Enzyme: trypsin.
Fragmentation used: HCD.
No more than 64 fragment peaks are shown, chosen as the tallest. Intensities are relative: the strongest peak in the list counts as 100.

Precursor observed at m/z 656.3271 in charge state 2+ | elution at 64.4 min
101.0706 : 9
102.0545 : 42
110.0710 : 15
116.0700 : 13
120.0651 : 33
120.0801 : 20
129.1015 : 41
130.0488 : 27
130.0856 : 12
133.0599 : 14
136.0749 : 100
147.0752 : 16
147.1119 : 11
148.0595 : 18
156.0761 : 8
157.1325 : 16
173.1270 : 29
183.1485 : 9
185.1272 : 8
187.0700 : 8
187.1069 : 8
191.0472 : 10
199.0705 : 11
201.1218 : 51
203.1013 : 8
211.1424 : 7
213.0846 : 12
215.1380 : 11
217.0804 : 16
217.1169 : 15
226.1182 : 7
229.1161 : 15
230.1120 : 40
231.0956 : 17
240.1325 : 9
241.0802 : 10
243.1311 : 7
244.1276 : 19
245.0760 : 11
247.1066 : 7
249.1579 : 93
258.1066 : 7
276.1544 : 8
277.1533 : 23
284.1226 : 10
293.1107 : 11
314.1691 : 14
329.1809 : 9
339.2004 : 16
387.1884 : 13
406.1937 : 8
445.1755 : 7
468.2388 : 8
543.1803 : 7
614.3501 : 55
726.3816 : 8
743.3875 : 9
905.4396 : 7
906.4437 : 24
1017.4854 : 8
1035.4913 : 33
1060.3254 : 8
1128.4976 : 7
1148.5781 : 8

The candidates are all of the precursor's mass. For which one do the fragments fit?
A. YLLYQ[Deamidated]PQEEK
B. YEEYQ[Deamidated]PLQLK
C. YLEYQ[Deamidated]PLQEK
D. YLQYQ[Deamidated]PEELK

C
Matching b and y ions: 5 for A, 3 for B, 9 for C and 4 for D.

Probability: 99%
Fragment annotation:
147.1119: y1
276.1544: y2
614.3501: y5
743.3875: y6
906.4437: y7
1035.4913: y8
1148.5781: y9
277.1533: b2
406.1937: b3
129.1015: y1-H2O
130.0856: y1-NH3
387.1884: y3-NH3
1017.4854: y8-H2O
249.1579: a2
339.2004: internal PLQ
468.2388: internal Q[Deamidated]PLQ
101.0706: imm(Q)
102.0545: imm(E)
136.0749: imm(Y)